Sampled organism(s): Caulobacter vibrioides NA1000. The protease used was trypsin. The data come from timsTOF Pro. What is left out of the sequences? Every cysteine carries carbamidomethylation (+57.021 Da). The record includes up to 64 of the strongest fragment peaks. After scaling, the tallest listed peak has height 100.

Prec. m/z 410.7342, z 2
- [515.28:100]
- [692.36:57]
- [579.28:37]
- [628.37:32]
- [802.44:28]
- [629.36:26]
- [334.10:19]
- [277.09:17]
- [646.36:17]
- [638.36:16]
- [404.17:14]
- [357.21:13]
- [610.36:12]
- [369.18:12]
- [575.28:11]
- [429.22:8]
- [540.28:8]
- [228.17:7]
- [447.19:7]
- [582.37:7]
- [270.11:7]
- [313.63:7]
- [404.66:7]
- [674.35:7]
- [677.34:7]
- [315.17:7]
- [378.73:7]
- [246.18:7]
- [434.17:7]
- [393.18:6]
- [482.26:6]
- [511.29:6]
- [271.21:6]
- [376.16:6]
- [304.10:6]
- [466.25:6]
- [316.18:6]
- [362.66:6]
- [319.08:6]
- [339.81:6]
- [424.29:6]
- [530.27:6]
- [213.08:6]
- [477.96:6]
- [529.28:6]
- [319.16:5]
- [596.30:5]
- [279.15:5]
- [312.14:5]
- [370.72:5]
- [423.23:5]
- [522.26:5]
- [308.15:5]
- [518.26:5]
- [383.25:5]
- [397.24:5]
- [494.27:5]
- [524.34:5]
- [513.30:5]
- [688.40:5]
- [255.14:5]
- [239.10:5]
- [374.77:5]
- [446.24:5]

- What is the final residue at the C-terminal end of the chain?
  The residue is lysine (K).

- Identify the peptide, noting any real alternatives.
  KLGM(ox)EVK
Probability correct: 0.99
Alternative assignments: nothing close

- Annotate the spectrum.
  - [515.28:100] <y5-CH4SO+>
- [692.36:57] <y6+>
- [579.28:37] <y5+>
- [628.37:32] <y6-CH4SO+>
- [802.44:28] <?>
- [629.36:26] <?>
- [334.10:19] <int. GM(ox)E>
- [277.09:17] <?>
- [646.36:17] <a6+>
- [638.36:16] <?>
- [404.17:14] <?>
- [357.21:13] <y3-H2O+>
- [610.36:12] <b6-CH4SO+>
- [369.18:12] <?>
- [575.28:11] <b5+>
- [429.22:8] <b4-NH3+>
- [540.28:8] <?>
- [228.17:7] <?>
- [447.19:7] <int. LGM(ox)E>
- [582.37:7] <?>
- [270.11:7] <?>
- [313.63:7] <?>
- [404.66:7] <?>
- [674.35:7] <b6+>
- [677.34:7] <?>
- [315.17:7] <?>
- [378.73:7] <precursor-CH4SO++>
- [246.18:7] <y2+>
- [434.17:7] <?>
- [393.18:6] <?>
- [482.26:6] <?>
- [511.29:6] <b5-CH4SO+>
- [271.21:6] <a3+>
- [376.16:6] <?>
- [304.10:6] <?>
- [466.25:6] <?>
- [316.18:6] <?>
- [362.66:6] <?>
- [319.08:6] <?>
- [339.81:6] <?>
- [424.29:6] <?>
- [530.27:6] <?>
- [213.08:6] <?>
- [477.96:6] <?>
- [529.28:6] <?>
- [319.16:5] <?>
- [596.30:5] <?>
- [279.15:5] <?>
- [312.14:5] <?>
- [370.72:5] <?>
- [423.23:5] <?>
- [522.26:5] <y4+>
- [308.15:5] <?>
- [518.26:5] <?>
- [383.25:5] <?>
- [397.24:5] <?>
- [494.27:5] <?>
- [524.34:5] <?>
- [513.30:5] <?>
- [688.40:5] <?>
- [255.14:5] <?>
- [239.10:5] <?>
- [374.77:5] <?>
- [446.24:5] <b4+>

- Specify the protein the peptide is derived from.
  3-ketoacyl-CoA thiolase (CCNA_00075, A0A0H3C565), residues 311 to 317.